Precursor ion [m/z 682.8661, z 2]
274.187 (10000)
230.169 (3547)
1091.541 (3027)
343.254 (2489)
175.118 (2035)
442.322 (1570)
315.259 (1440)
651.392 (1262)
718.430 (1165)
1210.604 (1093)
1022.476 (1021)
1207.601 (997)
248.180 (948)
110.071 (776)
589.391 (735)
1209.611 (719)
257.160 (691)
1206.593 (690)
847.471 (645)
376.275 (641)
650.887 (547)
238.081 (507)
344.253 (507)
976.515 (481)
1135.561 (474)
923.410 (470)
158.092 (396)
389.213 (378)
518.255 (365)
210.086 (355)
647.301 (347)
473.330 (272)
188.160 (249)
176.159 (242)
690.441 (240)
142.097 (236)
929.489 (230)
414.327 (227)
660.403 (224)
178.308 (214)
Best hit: [TMT6plex]-IVFEEEDVR
Probability correct: 99%
Mods: a TMT 6/10/11-plex tag on the N-terminus; Elemental formula: C58[13C]4H98N13[15N]O20; Calculated mass: 1363.7186 Da; Precursor error: -0.7 ppm; Explained intensity: 74%; Cleavages seen: 8 of 8; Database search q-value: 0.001; Observed mass: 1363.718 Da; Termini: one end was not made by the enzyme; Stretches of unproven order: none
Annotated peaks: {"274.19": "y2", "230.17": "cleaved tag", "1091.54": "b7", "343.25": "b1", "175.12": "y1", "442.32": "b2", "315.26": "a1", "718.43": "b4", "1022.48": "y8", "589.39": "b3", "257.16": "y2-NH3", "847.47": "b5", "976.52": "b6", "923.41": "y7", "158.09": "y1-NH3", "389.21": "y3", "518.26": "y4", "647.30": "y5", "690.44": "a4", "414.33": "a2"}

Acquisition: Species in the dataset: Homo sapiens and Mus musculus. Sample conditions: method: TMT isobaric labelling, high pH reversed-phase fractionation, nanoLC-MS/MS DDA; fraction: fraction 7. Protease used: trypsin. Peptides were fragmented with HCD.